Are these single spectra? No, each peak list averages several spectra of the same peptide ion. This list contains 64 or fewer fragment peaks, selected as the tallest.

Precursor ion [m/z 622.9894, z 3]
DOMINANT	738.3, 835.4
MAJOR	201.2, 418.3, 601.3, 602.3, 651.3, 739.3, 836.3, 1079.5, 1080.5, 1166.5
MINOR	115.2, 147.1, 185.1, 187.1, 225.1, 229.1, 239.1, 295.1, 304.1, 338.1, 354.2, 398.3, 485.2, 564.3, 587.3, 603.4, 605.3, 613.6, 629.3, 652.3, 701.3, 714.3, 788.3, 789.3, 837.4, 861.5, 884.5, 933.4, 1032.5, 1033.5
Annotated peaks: 304.1 [b3], 418.3 [y7^2], 564.3 [y4 or b5], 651.3 [y5], 701.3 [b6], 738.3 [y6], 739.3 [y6 M+1], 788.3 [b7], 835.4 [y7], 836.3 [y7 M+1], 884.5 [y15^2], 1032.5 [b9], 1033.5 [b9 M+1], 1079.5 [y9], 1080.5 [y9 M+1], 1166.5 [y10]
Matches:
1) VGFFLHSPFPSSEIFR (confidence 0.99)
Mods: none | Formula: C91H127N21O22 | Calculated mass: 1865.9465 Da | Order not fixed by the main ion series: G2-F3, F4-H6, P8-F9, S12-R16

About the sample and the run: Source species: Zea mays. Acquired with HCD fragmentation. Fragment m/z values are accurate only to about 0.5.